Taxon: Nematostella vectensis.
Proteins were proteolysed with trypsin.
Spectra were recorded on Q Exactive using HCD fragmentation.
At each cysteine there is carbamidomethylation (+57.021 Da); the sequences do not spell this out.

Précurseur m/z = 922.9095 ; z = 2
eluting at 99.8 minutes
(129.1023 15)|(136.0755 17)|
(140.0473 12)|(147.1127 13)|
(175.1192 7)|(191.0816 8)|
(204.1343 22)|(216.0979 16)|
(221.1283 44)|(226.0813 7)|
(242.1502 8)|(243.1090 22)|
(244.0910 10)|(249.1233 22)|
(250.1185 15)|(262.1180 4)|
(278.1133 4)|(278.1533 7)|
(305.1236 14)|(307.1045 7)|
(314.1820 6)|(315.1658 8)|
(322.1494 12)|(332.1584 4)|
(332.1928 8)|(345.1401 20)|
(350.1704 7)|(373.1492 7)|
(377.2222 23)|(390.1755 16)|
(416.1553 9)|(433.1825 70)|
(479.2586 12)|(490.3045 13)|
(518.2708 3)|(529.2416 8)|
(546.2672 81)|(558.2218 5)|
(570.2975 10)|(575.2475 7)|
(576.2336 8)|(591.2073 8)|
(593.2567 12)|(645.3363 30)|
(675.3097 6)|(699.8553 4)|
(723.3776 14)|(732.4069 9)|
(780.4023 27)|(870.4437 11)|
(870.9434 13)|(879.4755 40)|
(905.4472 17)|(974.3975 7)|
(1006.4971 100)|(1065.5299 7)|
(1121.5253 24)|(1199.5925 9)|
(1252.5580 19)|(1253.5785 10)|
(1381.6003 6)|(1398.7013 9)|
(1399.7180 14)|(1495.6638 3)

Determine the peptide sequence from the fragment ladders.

Given a precursor m/z of 922.9095 and a charge of 2+, the neutral mass equals 1843.804 Da.

y ions, from the C-terminus, starting at water plus a proton (19.018):
y1 147.1127: +128.0949 = K
y2 204.1343: +57.0216 = G
y3 332.1928: +128.0585 = Q
y4 479.2586: +147.0658 = F
y6 723.3776: +244.1190 = a gap that could be F + P, or L/I + M
y7 780.4023: +57.0247 = G
y9 1006.4971: +226.0948 = a gap that could be E + P
y10 1121.5253: +115.0282 = D
y11 1252.5580: +131.0327 = M
y12 1381.6003: +129.0423 = E
From: last y ion; to: whole peptide (MH+); difference: 463.21 = a gap, not read here

b ladder from the N-terminus, baseline proton = 1.007:
b2 249.1233: +248.1160 = a gap that could be F + T
b3 350.1704: +101.0471 = T
b5 593.2567: +243.0863 = a gap that could be D + Q, or E + N, or G + W

b 350.1704 plus y 1381.6003 differs from the neutral mass plus two protons by 114.05 = N

Partial sequence: [248.1160]TNEMD[226.0948]G[244.1190]FQGK.

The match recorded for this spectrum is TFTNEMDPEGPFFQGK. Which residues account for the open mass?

- TF: calculated 248.116, observed 248.1160
- PE: calculated 226.095, observed 226.0948
- PF: calculated 244.121, observed 244.1190
Total: 1843.809 Da calculated, 1843.804 Da from the precursor.

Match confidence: 0.99
Annotation: 1006.4971 -> y9+ | 221.1283 -> a2+ | 780.4023 -> y7+ | 1121.5253 -> y10+ | 249.1233 -> b2+ | 204.1343 -> y2+ | 345.1401 -> int TNE | 1252.5580 -> y11+ | 129.1023 -> y1-H2O+ | 723.3776 -> y6+ | 147.1127 -> y1+ | 479.2586 -> y4+ | 593.2567 -> b5+ | 332.1928 -> y3+ | 315.1658 -> y3-NH3+ | 576.2336 -> b5-NH3+ | 350.1704 -> b3+ | 575.2475 -> b5-H2O+ | 314.1820 -> y3-H2O+ | 1381.6003 -> y12+ | 675.3097 -> int PEGPFF | 332.1584 -> b3-H2O+ | 1495.6638 -> y13+